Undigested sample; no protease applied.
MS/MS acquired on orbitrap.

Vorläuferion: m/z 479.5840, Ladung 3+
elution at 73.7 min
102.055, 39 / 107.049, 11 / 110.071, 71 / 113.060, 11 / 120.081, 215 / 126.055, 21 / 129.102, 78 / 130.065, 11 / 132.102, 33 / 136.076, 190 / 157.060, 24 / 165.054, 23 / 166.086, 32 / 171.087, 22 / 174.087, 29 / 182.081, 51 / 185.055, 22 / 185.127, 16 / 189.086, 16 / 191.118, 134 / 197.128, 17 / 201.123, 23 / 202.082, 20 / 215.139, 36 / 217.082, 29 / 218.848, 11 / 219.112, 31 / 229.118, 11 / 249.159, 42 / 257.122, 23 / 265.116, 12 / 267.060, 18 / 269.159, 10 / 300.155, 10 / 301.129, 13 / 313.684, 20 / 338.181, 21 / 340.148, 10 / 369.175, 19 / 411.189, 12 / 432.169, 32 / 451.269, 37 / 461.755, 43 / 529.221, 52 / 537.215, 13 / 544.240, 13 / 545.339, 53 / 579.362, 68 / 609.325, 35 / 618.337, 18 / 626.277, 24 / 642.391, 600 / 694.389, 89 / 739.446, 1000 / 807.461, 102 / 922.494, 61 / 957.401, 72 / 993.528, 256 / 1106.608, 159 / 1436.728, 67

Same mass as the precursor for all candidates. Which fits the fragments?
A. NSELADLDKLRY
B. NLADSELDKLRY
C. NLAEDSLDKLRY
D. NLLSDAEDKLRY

Candidate A.

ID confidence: almost certain
Identified fragments:
182.08	y1
338.18	y2
451.27	y3
579.36	y4
694.39	y5
807.46	y6
922.49	y7
461.76	y7(2+)
993.53	y8
1106.61	y9
618.34	y10(2+)
202.08	b2
609.33	y10-H2O(2+)
185.06	b2-NH3
174.09	a2
300.16	int. LAD
102.06	imm E
136.08	imm Y